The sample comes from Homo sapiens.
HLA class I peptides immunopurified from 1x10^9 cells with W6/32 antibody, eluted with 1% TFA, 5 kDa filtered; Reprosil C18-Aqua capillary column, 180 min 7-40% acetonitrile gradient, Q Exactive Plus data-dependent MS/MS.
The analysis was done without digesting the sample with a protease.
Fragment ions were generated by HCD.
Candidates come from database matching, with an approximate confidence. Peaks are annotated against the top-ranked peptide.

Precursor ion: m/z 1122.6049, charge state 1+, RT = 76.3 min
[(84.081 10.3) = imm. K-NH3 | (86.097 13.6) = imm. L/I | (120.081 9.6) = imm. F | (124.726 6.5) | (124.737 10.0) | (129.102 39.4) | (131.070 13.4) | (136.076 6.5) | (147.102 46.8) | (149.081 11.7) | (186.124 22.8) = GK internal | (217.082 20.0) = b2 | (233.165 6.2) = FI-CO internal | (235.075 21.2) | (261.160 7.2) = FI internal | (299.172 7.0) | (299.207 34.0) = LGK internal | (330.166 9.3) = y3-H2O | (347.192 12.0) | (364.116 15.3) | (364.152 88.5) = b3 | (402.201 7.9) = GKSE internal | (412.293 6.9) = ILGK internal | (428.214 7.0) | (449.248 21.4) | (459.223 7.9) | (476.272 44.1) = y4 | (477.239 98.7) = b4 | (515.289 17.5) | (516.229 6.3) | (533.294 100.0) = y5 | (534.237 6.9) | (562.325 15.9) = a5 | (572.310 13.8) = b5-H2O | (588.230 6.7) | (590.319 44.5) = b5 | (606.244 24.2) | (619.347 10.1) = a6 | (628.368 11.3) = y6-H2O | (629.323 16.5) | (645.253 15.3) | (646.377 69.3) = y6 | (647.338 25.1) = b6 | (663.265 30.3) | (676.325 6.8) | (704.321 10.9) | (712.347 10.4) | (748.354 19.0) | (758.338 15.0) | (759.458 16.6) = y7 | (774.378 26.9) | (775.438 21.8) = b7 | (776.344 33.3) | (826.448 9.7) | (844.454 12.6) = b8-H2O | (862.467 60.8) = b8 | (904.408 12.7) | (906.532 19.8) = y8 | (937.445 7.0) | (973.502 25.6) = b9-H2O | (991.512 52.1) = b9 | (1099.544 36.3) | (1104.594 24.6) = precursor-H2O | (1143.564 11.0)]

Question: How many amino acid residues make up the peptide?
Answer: 10 residues long.

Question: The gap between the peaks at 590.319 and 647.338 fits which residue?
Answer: The residue mass of glycine (G) is 57.021, which matches the gap of 57.019.

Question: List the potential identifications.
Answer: SEFILGKSEL
Posterior probability: 0.99
Alternatives: nothing close

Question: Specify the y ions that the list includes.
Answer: y4, y5, y6, y7 and y8.